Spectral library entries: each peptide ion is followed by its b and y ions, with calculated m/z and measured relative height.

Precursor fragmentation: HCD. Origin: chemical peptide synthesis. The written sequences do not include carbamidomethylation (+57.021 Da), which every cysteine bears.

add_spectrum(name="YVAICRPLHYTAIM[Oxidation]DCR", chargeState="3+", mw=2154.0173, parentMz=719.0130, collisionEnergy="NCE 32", mz_values=[175.119, 263.139, 334.176, 335.150, 355.652, 450.177, 555.797, 597.212, 637.329, 687.853, 723.372, 781.333, 854.889, 882.381, 911.431, 946.950, 973.529, 996.484, 1045.444, 1110.588], intensity_values=[334, 578, 283, 1000, 49, 66, 207, 62, 155, 248, 82, 131, 174, 141, 238, 560, 166, 137, 129, 103], assignment=["y1", "b2", "b3", "y2", "y5++", "y3", "b9++", "y4", "b10++", "b11++", "b12++", "y6", "y13++", "y7", "y14++", "y15++", "b8", "y16++", "y8", "b9"])

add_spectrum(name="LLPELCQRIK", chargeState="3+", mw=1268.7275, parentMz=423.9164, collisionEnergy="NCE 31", mz_values=[147.113, 227.175, 260.197, 352.697, 409.239, 416.298, 473.761, 522.287, 544.357, 578.829, 704.387, 817.471, 946.514], intensity_values=[56, 141, 21, 42, 142, 43, 169, 1000, 107, 28, 308, 494, 294], assignment=["y1", "b2", "y2", "y5++", "y6++", "y3", "y7++", "y8++", "y4", "y9++", "y5", "y6", "y7"])

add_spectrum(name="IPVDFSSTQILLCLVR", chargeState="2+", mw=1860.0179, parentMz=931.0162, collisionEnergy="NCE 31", mz_values=[175.119, 211.144, 274.187, 310.213, 387.271, 425.239, 547.302, 572.308, 659.340, 660.386, 746.372, 773.470, 847.420, 874.474, 886.554, 975.478, 1014.613, 1088.562, 1115.661, 1201.646, 1202.693, 1289.725, 1436.793, 1551.820, 1650.888, 1747.941], intensity_values=[187, 539, 68, 141, 109, 354, 358, 133, 63, 386, 20, 579, 16, 751, 436, 146, 463, 98, 448, 75, 780, 1000, 504, 861, 371, 65], assignment=["y1", "b2", "y2", "b3", "y3", "b4", "y4", "b5", "b6", "y5", "b7", "y6", "b8", "y15++", "y7", "b9", "y8", "b10", "y9", "b11", "y10", "y11", "y12", "y13", "y14", "y15"])

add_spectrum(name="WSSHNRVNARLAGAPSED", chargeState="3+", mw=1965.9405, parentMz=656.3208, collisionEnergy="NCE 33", mz_values=[134.045, 263.087, 447.172, 604.805, 725.377, 760.895, 803.906, 847.422, 852.938, 890.938, 915.453, 917.459, 986.490], intensity_values=[433, 76, 152, 56, 176, 1000, 85, 198, 530, 230, 170, 223, 260], assignment=["y1", "y2", "y4", "b10++", "b13++", "b14++", "y15++", "y16++", "b16++", "y17++", "y9", "b17++", "y10"])

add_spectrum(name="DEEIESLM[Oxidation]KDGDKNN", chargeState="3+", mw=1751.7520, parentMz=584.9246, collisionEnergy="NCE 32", mz_values=[133.061, 245.077, 247.104, 374.119, 375.199, 395.688, 469.206, 487.203, 525.748, 547.247, 569.264, 633.785, 662.274, 690.327, 754.849, 790.369, 937.404, 1137.521], intensity_values=[278, 1000, 141, 461, 84, 30, 86, 31, 88, 123, 345, 419, 112, 358, 282, 125, 65, 48], assignment=["y1", "b2", "y2", "b3", "y3", "y7++", "y8++", "b4", "y9++", "y5", "y10++", "y11++", "y6", "y12++", "y13++", "y7", "y8", "y10"])

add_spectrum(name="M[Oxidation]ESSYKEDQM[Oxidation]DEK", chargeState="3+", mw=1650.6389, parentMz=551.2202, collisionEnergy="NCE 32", mz_values=[147.113, 276.155, 277.085, 644.772, 688.288, 752.809, 910.346], intensity_values=[412, 650, 258, 280, 1000, 427, 308], assignment=["y1", "y2", "b2", "y10++", "y11++", "y12++", "y7"])

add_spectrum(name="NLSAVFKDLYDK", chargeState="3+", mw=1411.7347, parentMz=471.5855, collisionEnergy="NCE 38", mz_values=[147.113, 228.134, 262.140, 315.166, 327.161, 386.203, 391.208, 425.203, 464.742, 514.277, 538.287, 549.795, 593.311, 649.853, 653.314, 781.409, 928.477, 1027.546, 1098.583, 1185.615], intensity_values=[615, 187, 860, 13, 14, 51, 389, 689, 492, 214, 558, 120, 125, 15, 1000, 599, 667, 132, 20, 14], assignment=["y1", "b2", "y2", "b3", "y5++", "b4", "y6++", "y3", "y7++", "y8++", "y4", "y9++", "y10++", "y11++", "y5", "y6", "y7", "y8", "y9", "y10"])

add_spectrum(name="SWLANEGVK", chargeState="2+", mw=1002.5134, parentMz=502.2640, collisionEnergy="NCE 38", mz_values=[147.113, 246.181, 274.119, 303.203, 387.203, 432.245, 546.288, 617.325, 730.409, 916.489], intensity_values=[352, 121, 989, 397, 42, 211, 279, 765, 1000, 28], assignment=["y1", "y2", "b2", "y3", "b3", "y4", "y5", "y6", "y7", "y8"])

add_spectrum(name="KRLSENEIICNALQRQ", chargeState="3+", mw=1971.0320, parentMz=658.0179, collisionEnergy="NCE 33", mz_values=[147.076, 285.203, 303.178, 364.706, 365.204, 429.227, 431.236, 445.219, 485.769, 501.761, 542.311, 544.320, 614.362, 615.357, 622.327, 622.824, 679.348, 679.846, 714.867, 728.405, 729.400, 744.367, 844.425, 857.448, 889.431, 913.489, 922.476, 970.532, 1002.515, 1083.616, 1115.599], intensity_values=[589, 33, 262, 79, 26, 636, 397, 109, 491, 27, 74, 491, 92, 431, 70, 24, 63, 36, 67, 132, 667, 47, 27, 793, 1000, 49, 38, 410, 536, 127, 30], assignment=["y1", "b2", "y2", "b6++", "y6++", "b7++", "y3", "y7++", "b8++", "y8++", "b9++", "y4", "b5", "y5", "b10++", "y10++", "b11++", "y11++", "b12++", "b6", "y6", "y12++", "y14++", "b7", "y7", "b15++", "y15++", "b8", "y8", "b9", "y9"])

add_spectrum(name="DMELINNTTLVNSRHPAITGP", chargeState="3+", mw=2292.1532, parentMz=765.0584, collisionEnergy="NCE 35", mz_values=[116.071, 173.092, 247.075, 274.140, 376.117, 458.261, 489.201, 555.314, 692.373, 732.402, 789.423, 846.445, 848.474, 935.506, 959.529, 1049.549, 1148.617, 1261.701, 1463.797, 1577.839], intensity_values=[286, 274, 1000, 86, 950, 34, 161, 148, 66, 56, 107, 57, 65, 107, 55, 188, 191, 113, 30, 30], assignment=["y1", "y2", "b2", "y3", "b3", "y5", "b4", "y6", "y7", "y14++", "y15++", "y16++", "y8", "y9", "y18++", "y10", "y11", "y12", "y14", "y15"])

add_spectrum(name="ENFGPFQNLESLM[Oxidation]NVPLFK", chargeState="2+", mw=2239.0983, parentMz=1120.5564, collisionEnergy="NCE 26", mz_values=[147.113, 244.093, 294.181, 391.161, 407.265, 448.183, 504.318, 545.235, 603.386, 692.304, 717.429, 774.908, 820.362, 864.465, 896.969, 925.479, 934.405, 977.549, 999.014, 1047.489, 1056.035, 1064.581, 1176.532, 1193.623, 1263.564, 1306.708, 1376.648, 1420.750, 1523.683, 1548.809, 1637.726, 1736.795, 1792.930, 1849.952], intensity_values=[25, 36, 94, 14, 25, 18, 1000, 4, 47, 26, 53, 13, 36, 79, 134, 136, 23, 45, 109, 33, 3, 153, 29, 143, 4, 81, 9, 114, 3, 36, 4, 28, 11, 12], assignment=["y1", "b2", "y2", "b3", "y3", "b4", "y4", "b5", "y5", "b6", "y6", "y13++", "b7", "y7", "y15++", "y16++", "b8", "y8", "y17++", "b9", "y18++", "y9", "b10", "y10", "b11", "y11", "b12", "y12", "b13", "y13", "b14", "b15", "y15", "y16"])

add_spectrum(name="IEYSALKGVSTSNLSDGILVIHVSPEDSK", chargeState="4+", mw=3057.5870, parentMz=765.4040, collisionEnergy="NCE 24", mz_values=[147.113, 234.145, 243.134, 349.172, 406.197, 449.717, 481.271, 493.229, 506.259, 524.787, 555.793, 564.266, 570.309, 575.267, 575.311, 612.335, 618.827, 637.334, 662.299, 668.877, 671.016, 675.849, 677.350, 697.388, 700.027, 732.391, 754.901, 775.907, 794.755, 798.417, 805.445, 832.450, 854.959, 856.129, 861.931, 862.467, 885.140, 898.427, 911.981, 939.494, 942.490, 955.497, 961.535, 982.508, 1006.021, 1011.511, 1048.567, 1049.537, 1110.579, 1127.582, 1149.615, 1149.621, 1191.629, 1223.663, 1236.647, 1350.690, 1393.769, 1595.828], intensity_values=[23, 169, 676, 24, 69, 37, 12, 32, 26, 16, 34, 62, 21, 65, 15, 71, 14, 21, 110, 11, 17, 110, 53, 179, 19, 152, 259, 25, 55, 1000, 23, 90, 202, 58, 21, 29, 197, 129, 182, 910, 14, 132, 93, 181, 41, 120, 49, 90, 55, 70, 31, 31, 14, 46, 37, 62, 13, 10], assignment=["y1", "y2", "b2", "y3", "b3", "y8++", "b9++", "b4", "y9++", "b10++", "y10++", "b5", "y16+++", "y5", "b11++", "y11++", "b12++", "y18+++", "y6", "y12++", "y19+++", "b13++", "b6", "y13++", "y20+++", "b14++", "y14++", "b15++", "y23+++", "y15++", "b7", "y24+++", "y16++", "y25+++", "b17++", "b8", "y26+++", "y8", "y17++", "y27+++", "b27+++", "y18++", "b9", "y28+++", "y19++", "y9", "b10", "y20++", "y10", "y22++", "b11", "b22++", "y23++", "y11", "b12", "b13", "y13", "y15"])

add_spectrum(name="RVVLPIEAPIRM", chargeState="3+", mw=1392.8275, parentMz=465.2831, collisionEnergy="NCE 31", mz_values=[150.058, 258.652, 283.195, 294.170, 306.159, 355.245, 404.258, 419.243, 463.760, 468.329, 516.296, 565.382, 587.333, 678.466, 716.376, 807.509, 829.460, 878.546, 926.513], intensity_values=[22, 177, 163, 15, 30, 97, 23, 44, 20, 1000, 403, 14, 278, 227, 438, 126, 54, 26, 17], assignment=["y1", "y4++", "b5++", "y5++", "y2", "b3", "b7++", "y3", "y8++", "b4", "y4", "b5", "y5", "b6", "y6", "b7", "y7", "b8", "y8"])